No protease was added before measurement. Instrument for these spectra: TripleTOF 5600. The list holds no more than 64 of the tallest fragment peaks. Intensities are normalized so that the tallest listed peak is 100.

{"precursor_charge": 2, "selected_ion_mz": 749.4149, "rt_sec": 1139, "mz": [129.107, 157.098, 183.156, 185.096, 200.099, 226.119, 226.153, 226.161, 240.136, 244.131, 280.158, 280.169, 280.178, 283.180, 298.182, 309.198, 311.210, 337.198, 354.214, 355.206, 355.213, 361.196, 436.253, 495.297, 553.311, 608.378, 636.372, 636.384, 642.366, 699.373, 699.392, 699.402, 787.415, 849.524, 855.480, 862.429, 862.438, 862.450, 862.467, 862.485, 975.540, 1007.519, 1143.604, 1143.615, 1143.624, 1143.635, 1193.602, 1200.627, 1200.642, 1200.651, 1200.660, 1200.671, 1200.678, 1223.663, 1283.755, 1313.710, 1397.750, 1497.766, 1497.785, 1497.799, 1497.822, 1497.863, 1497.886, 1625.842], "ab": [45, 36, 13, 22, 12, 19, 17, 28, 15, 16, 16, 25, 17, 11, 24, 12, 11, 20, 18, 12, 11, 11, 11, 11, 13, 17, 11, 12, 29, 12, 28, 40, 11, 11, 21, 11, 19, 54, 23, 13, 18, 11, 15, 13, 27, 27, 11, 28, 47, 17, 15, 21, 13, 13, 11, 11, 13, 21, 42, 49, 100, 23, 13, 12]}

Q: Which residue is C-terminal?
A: A = alanine.

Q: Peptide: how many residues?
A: The peptide has 16 residues.

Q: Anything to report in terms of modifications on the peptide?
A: No, nothing to report.

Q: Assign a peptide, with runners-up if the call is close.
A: SPLGPALYGPKAAQGA
Confidence: 99%

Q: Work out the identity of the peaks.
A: y7 at 642.37, y8 at 699.37, y9 at 862.44, y10 at 975.54, y12 at 1143.62, y13 at 1200.64, y14 at 1313.71, b2 at 185.10, b3 at 298.18, b4 at 355.21, b7 at 636.37, b13 at 1223.66, b3-H2O at 280.17, b4-H2O at 337.20, a2 at 157.10, a7 at 608.38, precursor at 1497.80, int(GPA) at 226.12, int(GPK) at 283.18, int(GPKA) at 354.21, int(PLGPA) at 436.25, int(PKAAQG) at 553.31

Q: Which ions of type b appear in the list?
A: b2, b3, b4, b7 and b13.

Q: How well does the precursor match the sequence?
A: A theoretical m/z of 749.4066 puts the error at +11.0 ppm.